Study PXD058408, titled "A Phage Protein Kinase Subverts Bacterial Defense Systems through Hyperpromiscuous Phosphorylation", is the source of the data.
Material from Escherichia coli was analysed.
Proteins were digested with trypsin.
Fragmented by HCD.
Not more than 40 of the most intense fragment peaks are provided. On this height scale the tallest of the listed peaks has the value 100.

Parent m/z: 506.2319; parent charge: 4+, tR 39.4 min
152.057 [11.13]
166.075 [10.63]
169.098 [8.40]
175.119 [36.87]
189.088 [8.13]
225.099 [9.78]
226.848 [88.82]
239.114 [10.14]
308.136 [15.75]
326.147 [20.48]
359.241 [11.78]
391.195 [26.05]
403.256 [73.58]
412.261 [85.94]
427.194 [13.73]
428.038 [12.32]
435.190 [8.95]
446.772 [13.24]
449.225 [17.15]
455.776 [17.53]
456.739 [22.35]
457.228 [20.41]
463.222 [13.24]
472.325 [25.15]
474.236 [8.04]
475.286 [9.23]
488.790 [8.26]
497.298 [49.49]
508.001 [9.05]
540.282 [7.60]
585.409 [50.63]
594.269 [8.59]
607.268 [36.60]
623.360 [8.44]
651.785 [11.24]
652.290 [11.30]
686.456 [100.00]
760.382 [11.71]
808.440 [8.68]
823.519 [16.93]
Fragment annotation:
| m/z | ion |
|---|---|
| 175.12 | y1 +R |
| 391.20 | y3 +SE |
| 607.27 | y5 +TD |
| 594.27 | b9(2+) |
| 651.79 | b10(2+) +D |
| 652.29 | b10(2+) M+1 |
Interpretation: HYM[Oxidation]FHTKPEDLTDSER
Conf.: 0.90
Other contenders: n/a
Mods: oxidation on M3 | Chemical formula: C87H128N24O30S | Theoretical neutral mass: 2020.8949 Da | Error: +1.8 ppm | Explained intensity: 14% | From protein: S-adenosylmethionine decarboxylase proenzyme (speD, P0A7F7) | Protein's organism: Escherichia coli
Probably co-isolated: TSHTLILAR, charge 2, m/z 506.30; its peaks: b2 189.09, b3 326.15, y3 359.24, b4 427.19, y4 472.33, b5 540.28, y5 585.41, y6 686.46, y7 823.52